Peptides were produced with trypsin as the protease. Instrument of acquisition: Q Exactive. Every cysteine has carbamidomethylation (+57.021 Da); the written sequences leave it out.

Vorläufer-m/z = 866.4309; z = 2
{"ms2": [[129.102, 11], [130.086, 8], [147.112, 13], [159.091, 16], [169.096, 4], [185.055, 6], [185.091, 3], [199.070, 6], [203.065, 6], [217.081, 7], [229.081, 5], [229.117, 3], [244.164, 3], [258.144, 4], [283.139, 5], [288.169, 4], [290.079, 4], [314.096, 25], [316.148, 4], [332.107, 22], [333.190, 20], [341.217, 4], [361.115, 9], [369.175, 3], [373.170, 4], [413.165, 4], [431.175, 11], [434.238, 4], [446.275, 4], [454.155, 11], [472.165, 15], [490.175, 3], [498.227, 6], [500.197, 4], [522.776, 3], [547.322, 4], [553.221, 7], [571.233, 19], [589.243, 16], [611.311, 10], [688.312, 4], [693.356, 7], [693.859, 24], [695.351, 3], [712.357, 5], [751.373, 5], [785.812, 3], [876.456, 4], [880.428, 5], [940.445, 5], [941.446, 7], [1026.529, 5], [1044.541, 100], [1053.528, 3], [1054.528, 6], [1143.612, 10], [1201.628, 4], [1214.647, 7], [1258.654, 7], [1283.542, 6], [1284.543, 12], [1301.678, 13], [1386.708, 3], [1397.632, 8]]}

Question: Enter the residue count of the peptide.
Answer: The peptide is 16 residues long.

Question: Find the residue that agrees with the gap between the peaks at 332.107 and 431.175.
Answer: The two peaks differ by 99.068; this matches valine (V), residue mass 99.068.

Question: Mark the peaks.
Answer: y1-H2O at 129.102 | y1-NH3 at 130.086 | y1 at 147.112 | imm. W at 159.091 | internal-PA at 169.096 | b2-H2O at 185.055 | internal-SE-H2O at 199.070 | b2 at 203.065 | internal-SE at 217.081 | internal-EV at 229.117 | internal-VSA at 258.144 | internal-PAN at 283.139 | b3-H2O at 314.096 | internal-SEV at 316.148 | b3 at 332.107 | y2 at 333.190 | b4-H2O at 413.165 | b4 at 431.175 | y3 at 434.238 | internal-PANSQ at 498.227 | b5-H2O at 500.197 | y9(2+) at 522.776 | y4 at 547.322 | b6-H2O at 571.233 | b6 at 589.243 | internal-PANSQL at 611.311 | b7 at 688.312 | y7 at 876.456 | y9-H2O at 1026.529 | y9 at 1044.541 | y10 at 1143.612 | y11 at 1214.647 | y12 at 1301.678

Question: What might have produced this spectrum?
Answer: DSEVSAVPANSQLTWK
Probability correct: 99%